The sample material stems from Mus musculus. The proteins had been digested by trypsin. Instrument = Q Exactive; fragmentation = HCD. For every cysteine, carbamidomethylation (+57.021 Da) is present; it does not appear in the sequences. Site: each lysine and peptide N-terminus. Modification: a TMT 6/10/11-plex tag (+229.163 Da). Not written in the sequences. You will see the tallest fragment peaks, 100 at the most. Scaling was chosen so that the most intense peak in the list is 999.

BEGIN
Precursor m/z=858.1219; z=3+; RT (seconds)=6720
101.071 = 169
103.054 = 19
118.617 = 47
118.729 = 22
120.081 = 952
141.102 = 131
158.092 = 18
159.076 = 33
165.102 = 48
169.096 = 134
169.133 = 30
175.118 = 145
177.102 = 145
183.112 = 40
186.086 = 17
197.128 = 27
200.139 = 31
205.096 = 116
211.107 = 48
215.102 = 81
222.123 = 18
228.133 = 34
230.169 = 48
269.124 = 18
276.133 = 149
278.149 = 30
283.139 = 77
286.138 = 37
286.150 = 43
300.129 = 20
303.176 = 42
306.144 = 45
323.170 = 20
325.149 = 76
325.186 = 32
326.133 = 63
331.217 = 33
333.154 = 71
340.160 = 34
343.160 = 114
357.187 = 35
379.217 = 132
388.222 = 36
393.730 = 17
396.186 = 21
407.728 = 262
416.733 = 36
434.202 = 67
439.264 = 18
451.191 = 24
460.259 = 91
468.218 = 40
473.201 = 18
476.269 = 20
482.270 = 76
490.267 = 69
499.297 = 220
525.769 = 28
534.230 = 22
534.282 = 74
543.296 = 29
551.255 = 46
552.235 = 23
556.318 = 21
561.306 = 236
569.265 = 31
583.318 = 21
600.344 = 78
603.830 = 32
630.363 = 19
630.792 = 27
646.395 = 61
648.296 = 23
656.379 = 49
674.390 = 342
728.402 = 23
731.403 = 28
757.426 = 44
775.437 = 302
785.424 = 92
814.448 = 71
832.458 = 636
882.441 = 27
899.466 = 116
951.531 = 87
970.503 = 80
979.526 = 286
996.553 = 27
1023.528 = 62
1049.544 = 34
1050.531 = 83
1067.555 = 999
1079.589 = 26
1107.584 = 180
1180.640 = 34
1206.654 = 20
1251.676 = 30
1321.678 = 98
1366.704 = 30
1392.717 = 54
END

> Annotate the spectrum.
- 175.118: y1
- 303.176: y2
- 499.297: y4
- 600.344: y5
- 728.402: y6
- 785.424: y7
- 899.466: y8
- 970.503: y9
- 1067.555: y10
- 534.282: y10++
- 1180.640: y11
- 1251.676: y12
- 1366.704: y13
- 331.217: b1
- 460.259: b2
- 561.306: b3
- 674.390: b4
- 775.437: b5
- 832.458: b6
- 979.526: b7
- 1107.584: b8
- 1206.654: b9
- 1321.678: b10
- 1392.717: b11
- 158.092: y1-NH3
- 286.150: y2-NH3
- 482.270: y4-NH3
- 583.318: y5-NH3
- 882.441: y8-NH3
- 1049.544: y10-H2O
- 1050.531: y10-NH3
- 525.769: y10-NH3++
- 543.296: b3-H2O
- 656.379: b4-H2O
- 757.426: b5-H2O
- 814.448: b6-H2O
- 646.395: a4
- 951.531: a7
- 1079.589: a8
- 141.102: internal PA-CO
- 159.076: internal TG
- 169.096: internal PA
- 169.133: internal PV-CO
- 177.102: internal GF-CO
- 186.086: internal AN
- 197.128: internal PV
- 200.139: internal QV-CO
- 205.096: internal GF
- 215.102: internal VD
- 228.133: internal QV
- 276.133: internal FQ
- 283.139: internal PAN
- 286.138: internal VDA
- 300.129: internal NGQ
- 306.144: internal TGF
- 325.186: internal PVQ
- 333.154: internal GFQ
- 340.160: internal PANG
- 343.160: internal QVD
- 434.202: internal TGFQ
- 468.218: internal PANGQ
- 569.265: internal PANGQT
- 101.071: immonium Q
- 120.081: immonium F
- 230.169: cleaved tag

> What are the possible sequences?
TETITGFQVDAIPANGQTPVQR
Confidence: near certain, 99%
Other contenders: -

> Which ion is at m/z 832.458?
The signal at m/z 832.458 corresponds to b6, namely the first 6 residues (TETITG), charge 1+.

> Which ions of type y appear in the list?
y1, y2, y4, y5, y6, y7, y8, y9, y10, y11, y12 and y13.